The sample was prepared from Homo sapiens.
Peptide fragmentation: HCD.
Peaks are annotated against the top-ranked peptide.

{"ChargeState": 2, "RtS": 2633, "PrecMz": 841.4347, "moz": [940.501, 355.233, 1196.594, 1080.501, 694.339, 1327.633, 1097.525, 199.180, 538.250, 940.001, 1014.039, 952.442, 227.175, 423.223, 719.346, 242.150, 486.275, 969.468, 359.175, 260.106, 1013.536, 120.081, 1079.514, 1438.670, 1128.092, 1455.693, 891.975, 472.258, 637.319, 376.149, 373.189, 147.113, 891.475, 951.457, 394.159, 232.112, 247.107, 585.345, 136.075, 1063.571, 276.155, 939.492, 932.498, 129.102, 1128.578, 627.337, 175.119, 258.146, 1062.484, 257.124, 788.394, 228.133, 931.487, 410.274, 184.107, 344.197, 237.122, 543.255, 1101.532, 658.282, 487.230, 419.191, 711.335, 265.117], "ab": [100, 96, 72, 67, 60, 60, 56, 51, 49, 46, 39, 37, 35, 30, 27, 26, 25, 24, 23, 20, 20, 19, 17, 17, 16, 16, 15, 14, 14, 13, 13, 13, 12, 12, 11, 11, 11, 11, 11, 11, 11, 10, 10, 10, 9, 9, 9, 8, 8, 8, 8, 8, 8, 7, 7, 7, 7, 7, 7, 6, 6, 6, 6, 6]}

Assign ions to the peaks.
y1 +K (147.11), y2 +E (276.16), y3 +F (423.22), y4 +D (538.25), y5 +V (637.32), y6 +G (694.34), y8 +QF (969.47), y9 +Q (1097.53), y10 +V (1196.59), y11 +M (1327.63), y12 +Q (1455.69), b2 +LL (227.18), b3 +Q (355.23), b4 +M (486.28), b5 +V (585.35), y1-H2O (129.10), y2-H2O (258.15), y8-H2O (951.46), y8-NH3 (952.44), y9-H2O (1079.51), y9-NH3 (1080.50), y12-NH3 (1438.67), y12-H2O 2+ (719.35), a2 (199.18), internal VQ (228.13), internal QM-CO (232.11), internal LQ (242.15), internal QQ (257.12), internal QM (260.11), internal QMV (359.18), internal LQM (373.19), internal FGVD (419.19), internal LQMV (472.26), internal QMVQ (487.23), F immonium (120.08)

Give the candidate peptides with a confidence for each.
{"LLQMVQQFGVDFEK": "high, 99%"}